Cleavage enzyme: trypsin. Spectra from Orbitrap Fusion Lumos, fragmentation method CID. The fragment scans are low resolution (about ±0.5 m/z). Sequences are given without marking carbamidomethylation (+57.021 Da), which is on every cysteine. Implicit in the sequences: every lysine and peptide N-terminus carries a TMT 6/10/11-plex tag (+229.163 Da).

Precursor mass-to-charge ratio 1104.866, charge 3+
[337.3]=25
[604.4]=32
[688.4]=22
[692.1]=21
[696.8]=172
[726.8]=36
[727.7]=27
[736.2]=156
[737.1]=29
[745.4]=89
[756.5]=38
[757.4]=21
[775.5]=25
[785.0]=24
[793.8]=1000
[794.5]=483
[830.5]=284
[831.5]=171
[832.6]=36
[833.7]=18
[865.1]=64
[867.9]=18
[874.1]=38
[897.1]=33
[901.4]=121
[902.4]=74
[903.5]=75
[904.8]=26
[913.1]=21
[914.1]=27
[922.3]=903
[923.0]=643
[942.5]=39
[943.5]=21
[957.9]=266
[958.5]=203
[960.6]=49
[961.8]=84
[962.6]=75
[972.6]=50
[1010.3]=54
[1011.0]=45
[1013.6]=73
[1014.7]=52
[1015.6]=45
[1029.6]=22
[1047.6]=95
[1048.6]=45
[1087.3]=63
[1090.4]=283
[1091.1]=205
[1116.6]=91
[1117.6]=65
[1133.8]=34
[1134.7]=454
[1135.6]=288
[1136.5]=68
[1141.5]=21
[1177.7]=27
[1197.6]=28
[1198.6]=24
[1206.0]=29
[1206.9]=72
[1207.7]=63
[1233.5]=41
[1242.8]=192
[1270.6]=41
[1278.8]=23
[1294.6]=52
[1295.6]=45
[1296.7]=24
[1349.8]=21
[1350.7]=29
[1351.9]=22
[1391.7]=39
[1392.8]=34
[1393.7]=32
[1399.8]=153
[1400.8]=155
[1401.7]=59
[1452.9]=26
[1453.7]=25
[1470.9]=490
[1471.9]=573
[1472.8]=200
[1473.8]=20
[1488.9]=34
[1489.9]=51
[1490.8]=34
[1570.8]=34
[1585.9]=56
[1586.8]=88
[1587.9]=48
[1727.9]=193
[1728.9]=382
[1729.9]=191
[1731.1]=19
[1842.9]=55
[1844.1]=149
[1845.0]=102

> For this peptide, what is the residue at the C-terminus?
R, that is, arginine.

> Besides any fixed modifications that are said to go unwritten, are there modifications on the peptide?
Modifications to report: none.

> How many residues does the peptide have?
32 residues long.

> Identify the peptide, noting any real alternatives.
ELESSGAGSSPPAAPCPPPPGPAAAPEGDWAR
Est. probability: 0.99

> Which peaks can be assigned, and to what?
{"y5": 604.4, "b4": 688.4, "y14++": 696.8, "b14++ or y15-H2O++": 736.2, "b5": 775.5, "y16++": 793.8, "y7": 830.5, "y7 13C": 831.5, "y8": 901.4, "y8 13C": 902.4, "b7": 903.5, "y18++": 922.3, "y19++": 957.9, "b8": 960.6, "b18++": 961.8, "y9": 972.6, "b19++": 1010.3, "b9-H2O": 1029.6, "b9": 1047.6, "b9 13C": 1048.6, "b21++": 1087.3, "y22++": 1090.4, "b10-H2O": 1116.6, "b10-H2O 13C": 1117.6, "y23++": 1133.8, "b10": 1134.7, "y12": 1197.6, "y12 13C": 1198.6, "y13": 1294.6, "y13 13C": 1295.6, "y14": 1391.7, "y14 13C": 1392.8, "b13": 1399.8, "b13 13C": 1400.8, "b14": 1470.9, "y15-NH3": 1471.9, "y15-NH3 13C": 1472.8, "y15": 1488.9, "y16": 1585.9, "b16": 1727.9, "y17-NH3": 1728.9, "y17-NH3 13C": 1729.9, "y18": 1842.9}